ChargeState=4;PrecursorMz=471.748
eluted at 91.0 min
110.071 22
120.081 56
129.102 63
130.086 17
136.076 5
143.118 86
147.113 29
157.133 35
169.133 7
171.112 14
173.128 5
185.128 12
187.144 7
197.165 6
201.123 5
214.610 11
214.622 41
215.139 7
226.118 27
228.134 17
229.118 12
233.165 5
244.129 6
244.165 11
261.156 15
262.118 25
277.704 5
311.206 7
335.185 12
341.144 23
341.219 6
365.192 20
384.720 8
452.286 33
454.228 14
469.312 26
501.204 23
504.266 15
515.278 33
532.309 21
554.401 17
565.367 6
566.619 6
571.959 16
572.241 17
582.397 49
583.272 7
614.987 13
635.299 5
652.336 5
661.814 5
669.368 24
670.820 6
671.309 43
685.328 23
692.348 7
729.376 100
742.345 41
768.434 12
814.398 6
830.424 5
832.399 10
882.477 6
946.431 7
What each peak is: 147.113: y1 +K; 261.156: y2 +N; 532.309: y5 +SAL; 669.368: y6 +H; 335.185: y6^2; 768.434: y7 +V; 384.720: y7^2; 882.477: y8 +N; 515.278: y9^2 +F; 571.959: y15^3; 171.112: b2 +GL; 671.309: b6; 742.345: b7 +A; 129.102: y1-H2O; 130.086: y1-NH3; 244.129: y2-NH3; 652.336: y6-NH3; 143.118: a2; 501.204: internal NRDD; 110.071: imm(H); 120.081: imm(F)
Putative peptide: GLNRDDALFNVHSALNK
Confidence in the match: 99%
Modifications: none; Formula: C81H130N26O26; Matched intensity: 45%; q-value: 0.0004; Residues whose order the peaks leave open: G1-L2, N3-D6, S13-L15

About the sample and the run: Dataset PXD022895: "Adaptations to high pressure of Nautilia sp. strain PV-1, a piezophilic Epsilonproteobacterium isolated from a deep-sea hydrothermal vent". The biological source of the sample is Nautilia sp. PV-1. Experimental condition: strain: PV-1; material: cells; genome: NZ_CP026530. Proteins were proteolysed with trypsin. The instrument in this experiment was Q Exactive HF.